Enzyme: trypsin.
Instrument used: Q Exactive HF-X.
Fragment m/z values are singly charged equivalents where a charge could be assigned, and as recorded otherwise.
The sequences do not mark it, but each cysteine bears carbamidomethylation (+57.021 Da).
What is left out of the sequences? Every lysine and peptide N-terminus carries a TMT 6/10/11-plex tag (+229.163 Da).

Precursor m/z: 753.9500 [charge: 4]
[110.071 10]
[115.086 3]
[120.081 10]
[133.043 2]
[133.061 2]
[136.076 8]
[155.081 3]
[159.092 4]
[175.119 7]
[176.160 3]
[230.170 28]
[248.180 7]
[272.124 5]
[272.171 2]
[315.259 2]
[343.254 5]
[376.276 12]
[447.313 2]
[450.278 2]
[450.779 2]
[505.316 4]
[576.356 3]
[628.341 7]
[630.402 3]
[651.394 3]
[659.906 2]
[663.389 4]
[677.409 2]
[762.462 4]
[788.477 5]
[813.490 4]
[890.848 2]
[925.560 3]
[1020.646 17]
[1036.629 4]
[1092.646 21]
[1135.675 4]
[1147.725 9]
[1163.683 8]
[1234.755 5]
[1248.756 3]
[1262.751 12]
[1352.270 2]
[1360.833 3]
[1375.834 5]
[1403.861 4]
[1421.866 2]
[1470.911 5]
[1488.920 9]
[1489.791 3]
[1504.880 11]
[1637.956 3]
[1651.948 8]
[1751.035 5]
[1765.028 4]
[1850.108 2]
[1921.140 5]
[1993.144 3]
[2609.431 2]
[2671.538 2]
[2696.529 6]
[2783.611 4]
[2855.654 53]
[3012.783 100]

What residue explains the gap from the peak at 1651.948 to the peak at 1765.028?
The separation is 113.080, consistent with leucine or isoleucine (L/I) at residue mass 113.084.

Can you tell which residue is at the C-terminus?
Lysine, K.

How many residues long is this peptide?
Peptide length = 18 residues.

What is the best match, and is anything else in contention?
LYNKDAVIEFLLDKSAEK
Reliability: confident
Next best: none in contention

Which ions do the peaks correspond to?
mz,ion
120.081,imm F
136.076,imm Y
230.170,tag ion
315.259,a1
343.254,b1
376.276,y1
505.316,y2
576.356,y3
663.389,y4
890.848,y17^3
925.560,y12^2
1020.646,y5
1092.646,b5
1135.675,y6
1163.683,b6
1234.755,a7
1248.756,y7
1262.751,b7
1375.834,b8
1504.880,b9
1637.956,y10
1651.948,b10
1751.035,y11
1765.028,b11
1850.108,y12
1921.140,y13
1993.144,b13
3012.783,parent

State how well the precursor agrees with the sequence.
Calculated m/z: 753.9502; error: -0.3 ppm.